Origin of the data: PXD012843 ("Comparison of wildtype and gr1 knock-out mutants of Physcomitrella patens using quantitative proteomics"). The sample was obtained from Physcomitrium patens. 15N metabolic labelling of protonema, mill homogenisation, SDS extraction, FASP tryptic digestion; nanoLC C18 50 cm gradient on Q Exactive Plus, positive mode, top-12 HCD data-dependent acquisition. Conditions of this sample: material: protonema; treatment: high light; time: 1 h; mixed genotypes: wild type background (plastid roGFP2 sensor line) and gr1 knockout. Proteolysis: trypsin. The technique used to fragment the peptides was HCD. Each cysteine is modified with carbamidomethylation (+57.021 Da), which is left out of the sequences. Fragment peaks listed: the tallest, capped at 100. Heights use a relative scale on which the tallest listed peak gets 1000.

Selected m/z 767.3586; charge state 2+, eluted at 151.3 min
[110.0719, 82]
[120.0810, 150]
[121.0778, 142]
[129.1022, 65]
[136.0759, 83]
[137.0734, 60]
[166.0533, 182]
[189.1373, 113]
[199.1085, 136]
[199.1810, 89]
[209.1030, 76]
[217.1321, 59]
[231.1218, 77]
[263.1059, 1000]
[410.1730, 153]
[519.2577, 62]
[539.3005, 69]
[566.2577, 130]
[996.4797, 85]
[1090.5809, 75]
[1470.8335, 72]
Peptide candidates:
  HAEIDPYGIQFPM(+15.99)	high
Modified residues: oxidation on M13 | Chemical formula: C70H100N16O21S | Theoretical neutral mass: 1532.6970 Da | Bonds covered: 6 of 12 | Protein match: GDSL esterase/lipase (LOC112274425, A9T7R2) | Location: 57-69 | Observed mass: 1532.703 Da | Specificity: one end was not made by the enzyme | Order not shown by the fragments: H1-A2, E3-D5, P6-I9
Assigned peaks: 110.0719 is Imm-H, 120.0810 is Imm-F, 136.0759 is Imm-Y, 166.0533 is y1, 199.1085 is y2-CH4SO, 209.1030 is b2, 263.1059 is y2, 410.1730 is y3, 566.2577 is b5, 996.4797 is b9